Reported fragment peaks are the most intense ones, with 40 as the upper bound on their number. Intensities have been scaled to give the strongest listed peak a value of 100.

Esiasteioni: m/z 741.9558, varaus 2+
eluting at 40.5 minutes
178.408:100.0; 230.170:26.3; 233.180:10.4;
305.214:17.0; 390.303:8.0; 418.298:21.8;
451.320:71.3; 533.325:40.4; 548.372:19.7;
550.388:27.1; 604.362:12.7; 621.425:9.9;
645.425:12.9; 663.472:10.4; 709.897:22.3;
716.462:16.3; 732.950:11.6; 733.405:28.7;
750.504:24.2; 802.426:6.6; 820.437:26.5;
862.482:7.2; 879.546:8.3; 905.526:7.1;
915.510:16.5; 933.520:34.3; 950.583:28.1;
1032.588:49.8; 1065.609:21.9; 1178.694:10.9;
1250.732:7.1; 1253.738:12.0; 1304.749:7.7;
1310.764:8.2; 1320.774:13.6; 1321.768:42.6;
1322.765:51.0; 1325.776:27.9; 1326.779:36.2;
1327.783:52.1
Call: (tmtpro)-LDAESLVK(tmtpro) (confidence 0.99)
Modified residues: a TMTpro tag on the N-terminus and a TMTpro tag on K8
Theoretical neutral mass: 1481.8950 Da
Precursor error: +1.4 ppm
Bonds covered: 7 of 7
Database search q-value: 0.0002
Neutral mass: 1481.897 Da
Explained peaks:
178.408:100.0 = none; 230.170:26.3 = none; 233.180:10.4 = none;
305.214:17.0 = tag ion; 390.303:8.0 = a(1); 418.298:21.8 = b(1);
451.320:71.3 = y(1); 533.325:40.4 = b(2); 548.372:19.7 = none;
550.388:27.1 = y(2); 604.362:12.7 = b(3); 621.425:9.9 = none;
645.425:12.9 = none; 663.472:10.4 = y(3); 709.897:22.3 = none;
716.462:16.3 = none; 732.950:11.6 = precursor-H2O 2+; 733.405:28.7 = b(4);
750.504:24.2 = y(4); 802.426:6.6 = b(5)-H2O; 820.437:26.5 = b(5);
862.482:7.2 = none; 879.546:8.3 = y(5); 905.526:7.1 = a(6);
915.510:16.5 = b(6)-H2O; 933.520:34.3 = b(6); 950.583:28.1 = y(6);
1032.588:49.8 = b(7); 1065.609:21.9 = y(7); 1178.694:10.9 = none;
1250.732:7.1 = none; 1253.738:12.0 = none; 1304.749:7.7 = none;
1310.764:8.2 = none; 1320.774:13.6 = none; 1321.768:42.6 = none;
1322.765:51.0 = none; 1325.776:27.9 = none; 1326.779:36.2 = none;
1327.783:52.1 = none

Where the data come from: The sample was prepared from Homo sapiens. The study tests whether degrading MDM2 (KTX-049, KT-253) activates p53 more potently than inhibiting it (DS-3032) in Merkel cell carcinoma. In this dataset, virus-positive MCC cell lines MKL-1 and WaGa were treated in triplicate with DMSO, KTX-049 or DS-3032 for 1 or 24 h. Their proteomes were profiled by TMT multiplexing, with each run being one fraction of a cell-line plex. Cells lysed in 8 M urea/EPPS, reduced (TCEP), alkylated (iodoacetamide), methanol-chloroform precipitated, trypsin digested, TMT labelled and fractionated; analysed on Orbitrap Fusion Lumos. Proteins were cut into peptides with trypsin. The fragmentation method was HCD, and the measurements were made on Orbitrap Fusion Lumos.